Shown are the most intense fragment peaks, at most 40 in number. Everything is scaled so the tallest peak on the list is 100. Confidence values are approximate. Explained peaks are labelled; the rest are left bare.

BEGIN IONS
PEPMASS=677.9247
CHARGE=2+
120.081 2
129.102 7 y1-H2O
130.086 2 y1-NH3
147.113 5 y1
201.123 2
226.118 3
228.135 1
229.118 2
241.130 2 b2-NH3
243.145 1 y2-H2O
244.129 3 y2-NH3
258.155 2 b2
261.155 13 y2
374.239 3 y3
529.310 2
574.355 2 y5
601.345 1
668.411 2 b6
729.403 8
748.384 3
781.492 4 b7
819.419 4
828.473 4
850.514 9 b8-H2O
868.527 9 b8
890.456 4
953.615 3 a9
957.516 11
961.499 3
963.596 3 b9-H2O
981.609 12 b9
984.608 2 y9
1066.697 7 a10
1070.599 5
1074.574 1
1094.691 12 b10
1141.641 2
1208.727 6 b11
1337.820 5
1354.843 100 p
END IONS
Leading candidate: TRIPSILSLINK (confidence 99%)
Modified residues: none
Molecular formula: C61H111N17O17
Calculated monoisotopic mass: 1353.8344 Da
Bonds covered: 8 of 11

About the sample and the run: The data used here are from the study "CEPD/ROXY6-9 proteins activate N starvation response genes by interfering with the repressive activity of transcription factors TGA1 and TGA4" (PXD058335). Sample origin: Arabidopsis thaliana. Sample details: strain: Col-0; material: root; treatment: biotin 150 µM, 1 h; extract: streptavidin pull-down of biotinylated proteins. Proteins were cut into peptides with trypsin. The peptides were measured on Q Exactive HF. Where isotope peaks gave a fragment's charge, it was converted to its singly charged m/z.